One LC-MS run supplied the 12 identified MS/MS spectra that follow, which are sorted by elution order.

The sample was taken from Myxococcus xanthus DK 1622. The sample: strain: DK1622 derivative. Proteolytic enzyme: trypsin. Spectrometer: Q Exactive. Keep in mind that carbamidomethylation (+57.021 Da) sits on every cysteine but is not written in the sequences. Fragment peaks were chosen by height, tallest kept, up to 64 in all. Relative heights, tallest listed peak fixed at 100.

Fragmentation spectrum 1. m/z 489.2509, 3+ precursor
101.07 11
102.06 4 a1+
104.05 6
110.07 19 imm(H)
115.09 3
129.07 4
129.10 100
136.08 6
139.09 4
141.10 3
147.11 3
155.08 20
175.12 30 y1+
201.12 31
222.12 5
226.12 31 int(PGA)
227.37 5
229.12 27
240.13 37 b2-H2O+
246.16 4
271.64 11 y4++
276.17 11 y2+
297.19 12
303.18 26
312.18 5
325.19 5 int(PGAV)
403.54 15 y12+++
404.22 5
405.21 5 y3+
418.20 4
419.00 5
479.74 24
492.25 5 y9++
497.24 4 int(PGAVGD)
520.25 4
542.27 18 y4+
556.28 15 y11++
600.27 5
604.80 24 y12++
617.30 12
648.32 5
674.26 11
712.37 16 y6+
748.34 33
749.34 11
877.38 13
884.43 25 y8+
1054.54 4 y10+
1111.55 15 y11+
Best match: EKPGAVGDAVHETR, high, 99%
Modified residues: none | Theoretical neutral mass: 1464.7321 Da | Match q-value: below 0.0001 | Source protein: Iron-sulfur cluster-binding protein, Rieske family (MXAN_0981, Q1DDN1)

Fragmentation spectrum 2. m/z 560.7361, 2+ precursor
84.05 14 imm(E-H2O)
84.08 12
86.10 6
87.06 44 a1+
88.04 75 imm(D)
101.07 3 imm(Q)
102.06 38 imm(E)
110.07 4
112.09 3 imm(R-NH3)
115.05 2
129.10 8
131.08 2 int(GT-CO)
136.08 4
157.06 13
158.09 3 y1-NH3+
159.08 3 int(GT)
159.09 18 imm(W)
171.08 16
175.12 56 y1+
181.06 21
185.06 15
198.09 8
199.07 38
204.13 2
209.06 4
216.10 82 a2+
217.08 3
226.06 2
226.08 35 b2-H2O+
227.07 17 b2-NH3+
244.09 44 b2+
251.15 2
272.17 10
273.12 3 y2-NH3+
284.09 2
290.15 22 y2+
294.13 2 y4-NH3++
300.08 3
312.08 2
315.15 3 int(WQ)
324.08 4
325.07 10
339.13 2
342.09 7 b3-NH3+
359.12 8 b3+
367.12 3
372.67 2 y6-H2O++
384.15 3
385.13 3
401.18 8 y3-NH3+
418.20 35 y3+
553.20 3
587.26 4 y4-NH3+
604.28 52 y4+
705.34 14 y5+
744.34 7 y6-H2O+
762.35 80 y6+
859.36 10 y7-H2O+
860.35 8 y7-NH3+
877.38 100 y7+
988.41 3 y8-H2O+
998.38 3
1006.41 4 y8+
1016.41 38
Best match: NEDGTWQDR, high, 99%
Modified residues: none | Theoretical neutral mass: 1119.4581 Da | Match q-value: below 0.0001 | Source protein: Lipoprotein (MXAN_7023, Q1CWT7)

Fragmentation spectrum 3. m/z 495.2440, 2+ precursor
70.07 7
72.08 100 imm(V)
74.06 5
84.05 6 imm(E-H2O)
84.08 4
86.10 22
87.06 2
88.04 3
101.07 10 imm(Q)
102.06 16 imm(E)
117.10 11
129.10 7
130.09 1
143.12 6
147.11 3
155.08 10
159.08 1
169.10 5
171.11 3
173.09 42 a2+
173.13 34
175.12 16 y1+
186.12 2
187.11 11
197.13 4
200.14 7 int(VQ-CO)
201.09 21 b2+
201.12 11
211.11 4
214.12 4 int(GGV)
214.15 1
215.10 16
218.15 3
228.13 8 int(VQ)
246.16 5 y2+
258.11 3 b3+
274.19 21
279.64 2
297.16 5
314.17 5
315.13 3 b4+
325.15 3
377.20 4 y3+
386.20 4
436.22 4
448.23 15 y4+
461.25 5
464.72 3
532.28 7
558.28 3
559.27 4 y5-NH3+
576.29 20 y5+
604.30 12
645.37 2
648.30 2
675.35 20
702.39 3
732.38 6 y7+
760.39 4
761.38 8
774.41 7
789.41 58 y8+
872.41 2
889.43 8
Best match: AEGGVQAMAR, high, 99%
Modified residues: none | Theoretical neutral mass: 988.4760 Da | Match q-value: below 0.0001 | Source protein: Uncharacterized protein (MXAN_0263, Q1DFM9)
Probably co-isolated: VDVASQDVR [z=2] - 215.10 b2+; 274.19 y2+; 314.17 b3+; 604.30 y5+; 675.35 y6+; 774.41 y7+

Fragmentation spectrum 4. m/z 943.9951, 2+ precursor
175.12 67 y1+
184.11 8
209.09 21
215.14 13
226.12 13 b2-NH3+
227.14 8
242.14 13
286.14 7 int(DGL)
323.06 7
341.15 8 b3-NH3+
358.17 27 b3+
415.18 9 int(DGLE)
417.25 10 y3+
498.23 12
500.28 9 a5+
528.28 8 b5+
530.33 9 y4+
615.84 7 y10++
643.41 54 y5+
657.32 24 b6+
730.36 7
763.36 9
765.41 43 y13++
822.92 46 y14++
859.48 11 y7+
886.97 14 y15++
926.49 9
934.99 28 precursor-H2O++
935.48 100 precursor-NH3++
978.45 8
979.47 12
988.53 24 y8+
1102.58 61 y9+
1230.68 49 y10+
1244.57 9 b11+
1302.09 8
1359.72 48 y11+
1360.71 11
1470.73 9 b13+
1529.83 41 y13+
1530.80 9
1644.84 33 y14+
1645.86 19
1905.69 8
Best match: NKDGLEKNETDIILER, high, 99%
Modified residues: none | Theoretical neutral mass: 1885.9745 Da | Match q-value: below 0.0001 | Source protein: Tetratricopeptide repeat protein (MXAN_2541, Q1D9B3)

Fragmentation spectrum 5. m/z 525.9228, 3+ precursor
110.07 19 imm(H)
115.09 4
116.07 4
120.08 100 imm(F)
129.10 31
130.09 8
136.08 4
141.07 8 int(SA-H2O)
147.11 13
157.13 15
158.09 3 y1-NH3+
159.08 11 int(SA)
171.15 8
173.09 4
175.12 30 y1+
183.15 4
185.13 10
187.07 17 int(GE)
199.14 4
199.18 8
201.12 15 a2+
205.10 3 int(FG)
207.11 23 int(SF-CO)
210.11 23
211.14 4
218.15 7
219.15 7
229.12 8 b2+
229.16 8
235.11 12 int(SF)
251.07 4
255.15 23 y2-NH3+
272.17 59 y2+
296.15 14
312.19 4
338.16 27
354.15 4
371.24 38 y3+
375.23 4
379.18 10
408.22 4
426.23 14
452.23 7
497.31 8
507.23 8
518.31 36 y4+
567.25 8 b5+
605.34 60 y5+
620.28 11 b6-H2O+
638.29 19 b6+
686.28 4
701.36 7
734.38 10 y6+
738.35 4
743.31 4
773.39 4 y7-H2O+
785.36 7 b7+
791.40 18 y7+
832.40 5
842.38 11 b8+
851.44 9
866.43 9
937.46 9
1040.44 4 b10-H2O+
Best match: VENHSAFGESFVPR, high, 99%
Modified residues: none | Theoretical neutral mass: 1574.7478 Da | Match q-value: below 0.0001 | Source protein: TonB-dependent receptor (MXAN_6547, Q1CY54)

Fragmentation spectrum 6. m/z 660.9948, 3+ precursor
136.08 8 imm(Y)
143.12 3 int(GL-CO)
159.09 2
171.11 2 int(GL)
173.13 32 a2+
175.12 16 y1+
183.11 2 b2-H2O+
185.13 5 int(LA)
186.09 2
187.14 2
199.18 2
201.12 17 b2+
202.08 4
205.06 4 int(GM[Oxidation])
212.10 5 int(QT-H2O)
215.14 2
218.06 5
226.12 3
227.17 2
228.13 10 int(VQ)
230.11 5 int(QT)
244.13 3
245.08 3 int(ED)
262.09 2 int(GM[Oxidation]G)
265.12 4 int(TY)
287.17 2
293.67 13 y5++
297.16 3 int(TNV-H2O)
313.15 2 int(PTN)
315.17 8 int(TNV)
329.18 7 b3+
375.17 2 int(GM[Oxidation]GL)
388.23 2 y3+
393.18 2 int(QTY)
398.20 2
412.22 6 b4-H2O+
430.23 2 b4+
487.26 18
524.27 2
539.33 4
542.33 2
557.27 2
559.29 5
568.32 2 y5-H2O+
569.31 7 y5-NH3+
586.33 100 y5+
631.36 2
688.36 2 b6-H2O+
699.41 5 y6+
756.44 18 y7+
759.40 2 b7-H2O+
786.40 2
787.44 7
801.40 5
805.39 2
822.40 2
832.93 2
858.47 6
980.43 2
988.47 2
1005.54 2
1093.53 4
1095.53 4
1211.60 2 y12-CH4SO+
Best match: TVQTYLAEDGM[Oxidation]GLPTNVR, fairly high, 90%
Modified residues: oxidation on M11 | Theoretical neutral mass: 1979.9622 Da | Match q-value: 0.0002 | Source protein: Lipoprotein (MXAN_7039, Q1CWS1)

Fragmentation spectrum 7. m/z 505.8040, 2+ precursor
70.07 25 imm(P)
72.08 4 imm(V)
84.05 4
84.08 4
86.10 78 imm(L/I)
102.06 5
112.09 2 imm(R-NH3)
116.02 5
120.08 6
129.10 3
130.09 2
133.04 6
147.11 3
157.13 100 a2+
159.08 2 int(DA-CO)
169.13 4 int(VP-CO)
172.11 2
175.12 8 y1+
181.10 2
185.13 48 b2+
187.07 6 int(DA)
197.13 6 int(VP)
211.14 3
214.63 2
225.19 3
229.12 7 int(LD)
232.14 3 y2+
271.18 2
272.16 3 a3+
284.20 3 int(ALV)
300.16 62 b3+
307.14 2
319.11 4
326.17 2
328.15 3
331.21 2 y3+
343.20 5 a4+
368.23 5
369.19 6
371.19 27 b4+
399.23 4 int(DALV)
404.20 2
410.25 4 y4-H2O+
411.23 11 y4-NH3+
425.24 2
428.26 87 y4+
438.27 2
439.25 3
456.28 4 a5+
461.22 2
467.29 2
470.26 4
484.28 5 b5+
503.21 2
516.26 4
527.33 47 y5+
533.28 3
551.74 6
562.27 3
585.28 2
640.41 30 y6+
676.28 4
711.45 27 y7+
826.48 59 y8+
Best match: ALDALVPVGR, high, 99%
Modified residues: none | Theoretical neutral mass: 1009.5920 Da | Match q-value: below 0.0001 | Source protein: ATP synthase subunit alpha (atpA, Q1CWT2)

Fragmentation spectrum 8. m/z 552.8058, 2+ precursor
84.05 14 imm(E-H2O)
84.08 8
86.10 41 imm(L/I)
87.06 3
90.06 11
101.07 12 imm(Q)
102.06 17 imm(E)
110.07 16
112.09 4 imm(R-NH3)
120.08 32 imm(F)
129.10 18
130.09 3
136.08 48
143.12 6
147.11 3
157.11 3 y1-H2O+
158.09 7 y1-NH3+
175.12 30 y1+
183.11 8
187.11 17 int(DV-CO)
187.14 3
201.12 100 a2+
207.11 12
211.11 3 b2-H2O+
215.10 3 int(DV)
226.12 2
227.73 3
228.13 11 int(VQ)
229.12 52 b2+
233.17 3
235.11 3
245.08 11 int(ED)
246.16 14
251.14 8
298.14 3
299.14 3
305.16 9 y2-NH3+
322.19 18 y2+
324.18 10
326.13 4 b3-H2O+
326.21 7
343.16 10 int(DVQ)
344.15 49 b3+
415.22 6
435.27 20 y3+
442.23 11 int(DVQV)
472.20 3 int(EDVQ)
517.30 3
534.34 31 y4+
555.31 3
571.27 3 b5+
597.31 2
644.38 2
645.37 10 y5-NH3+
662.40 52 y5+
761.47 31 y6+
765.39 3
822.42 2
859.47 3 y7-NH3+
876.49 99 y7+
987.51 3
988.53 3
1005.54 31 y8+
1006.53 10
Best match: VEDVQVIFR, high, 99%
Modified residues: none | Theoretical neutral mass: 1103.5975 Da | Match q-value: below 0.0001 | Source protein: Lipoprotein (MXAN_2188, Q1DAB2)

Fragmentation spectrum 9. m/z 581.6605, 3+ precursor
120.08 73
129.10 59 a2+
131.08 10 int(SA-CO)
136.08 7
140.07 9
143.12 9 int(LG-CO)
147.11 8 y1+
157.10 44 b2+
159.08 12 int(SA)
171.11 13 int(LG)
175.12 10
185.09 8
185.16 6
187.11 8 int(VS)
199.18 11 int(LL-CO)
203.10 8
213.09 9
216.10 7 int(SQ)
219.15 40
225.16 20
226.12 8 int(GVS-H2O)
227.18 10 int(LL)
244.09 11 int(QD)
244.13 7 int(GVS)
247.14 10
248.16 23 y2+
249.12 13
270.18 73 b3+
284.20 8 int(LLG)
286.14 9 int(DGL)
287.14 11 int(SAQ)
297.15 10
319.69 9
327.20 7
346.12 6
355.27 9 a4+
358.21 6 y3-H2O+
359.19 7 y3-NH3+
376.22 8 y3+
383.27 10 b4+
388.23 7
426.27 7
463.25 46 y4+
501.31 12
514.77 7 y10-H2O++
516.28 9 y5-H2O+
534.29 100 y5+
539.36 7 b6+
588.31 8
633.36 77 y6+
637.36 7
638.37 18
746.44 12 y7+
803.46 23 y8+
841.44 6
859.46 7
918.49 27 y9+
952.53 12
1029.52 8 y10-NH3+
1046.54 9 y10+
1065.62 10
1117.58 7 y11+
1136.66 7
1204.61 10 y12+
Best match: GVLLGVSAQDGLVASQTK, high, 99%
Modified residues: none | Theoretical neutral mass: 1741.9574 Da | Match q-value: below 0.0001 | Source protein: Lipoprotein (MXAN_4400, Q1D450)

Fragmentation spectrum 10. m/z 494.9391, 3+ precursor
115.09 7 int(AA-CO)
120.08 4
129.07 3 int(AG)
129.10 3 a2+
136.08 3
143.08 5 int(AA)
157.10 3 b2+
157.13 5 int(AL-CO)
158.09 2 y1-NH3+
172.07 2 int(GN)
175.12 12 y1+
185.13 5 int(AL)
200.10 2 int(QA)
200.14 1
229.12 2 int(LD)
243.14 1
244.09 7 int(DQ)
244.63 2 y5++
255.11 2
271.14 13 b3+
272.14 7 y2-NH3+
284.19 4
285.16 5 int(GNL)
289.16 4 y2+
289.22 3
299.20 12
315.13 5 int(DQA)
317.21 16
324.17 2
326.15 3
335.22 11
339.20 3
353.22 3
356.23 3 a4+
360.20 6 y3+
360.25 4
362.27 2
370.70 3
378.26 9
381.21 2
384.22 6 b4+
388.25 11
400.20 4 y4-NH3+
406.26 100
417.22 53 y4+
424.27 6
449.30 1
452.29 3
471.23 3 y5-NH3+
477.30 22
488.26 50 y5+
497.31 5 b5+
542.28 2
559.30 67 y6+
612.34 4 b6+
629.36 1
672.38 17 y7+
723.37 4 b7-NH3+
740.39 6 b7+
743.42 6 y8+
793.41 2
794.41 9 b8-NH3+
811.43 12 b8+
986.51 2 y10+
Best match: VGNLLDQALAAGANR, high, 99%
Modified residues: none | Theoretical neutral mass: 1481.7950 Da | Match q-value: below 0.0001 | Source protein: 28 kDa outer membrane protein (MXAN_7203, Q1CWA7)

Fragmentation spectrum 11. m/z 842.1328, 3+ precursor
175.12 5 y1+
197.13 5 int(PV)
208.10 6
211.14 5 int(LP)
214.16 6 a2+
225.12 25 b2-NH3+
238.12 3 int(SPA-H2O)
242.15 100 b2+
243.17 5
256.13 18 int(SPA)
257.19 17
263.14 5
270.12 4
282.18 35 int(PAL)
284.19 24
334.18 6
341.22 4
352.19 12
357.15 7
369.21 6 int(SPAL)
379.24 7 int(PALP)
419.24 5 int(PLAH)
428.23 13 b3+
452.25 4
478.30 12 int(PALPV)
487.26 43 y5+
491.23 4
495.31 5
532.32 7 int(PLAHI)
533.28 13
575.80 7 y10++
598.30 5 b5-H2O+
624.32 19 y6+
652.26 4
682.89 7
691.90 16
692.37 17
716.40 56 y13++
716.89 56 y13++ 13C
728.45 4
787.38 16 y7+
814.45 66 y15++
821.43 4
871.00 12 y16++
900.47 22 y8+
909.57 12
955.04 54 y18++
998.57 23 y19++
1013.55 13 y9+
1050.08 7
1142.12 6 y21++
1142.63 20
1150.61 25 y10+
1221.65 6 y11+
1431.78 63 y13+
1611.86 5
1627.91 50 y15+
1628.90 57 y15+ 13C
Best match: LQWTSPALPVPLAHILYHPGASR, high, 99%
Modified residues: none | Theoretical neutral mass: 2523.3750 Da | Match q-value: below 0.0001 | Source protein: Uncharacterized protein (MXAN_4641, Q1D3G6)

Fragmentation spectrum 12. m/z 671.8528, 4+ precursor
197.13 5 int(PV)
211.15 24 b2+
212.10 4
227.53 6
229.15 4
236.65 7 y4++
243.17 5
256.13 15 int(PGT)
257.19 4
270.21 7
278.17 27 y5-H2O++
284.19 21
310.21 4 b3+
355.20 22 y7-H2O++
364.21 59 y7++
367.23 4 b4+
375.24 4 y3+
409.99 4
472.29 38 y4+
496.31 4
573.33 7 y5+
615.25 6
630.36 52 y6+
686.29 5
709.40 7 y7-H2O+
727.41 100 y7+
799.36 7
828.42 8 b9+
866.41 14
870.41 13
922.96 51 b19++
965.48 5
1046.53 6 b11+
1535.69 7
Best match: LPVGGGFEAFAIAGHGFTDIPGTPSIR, fairly high, 90%
Modified residues: none | Theoretical neutral mass: 2683.3758 Da | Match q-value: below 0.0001 | Source protein: OmpA domain protein (MXAN_6246, Q1CYZ8)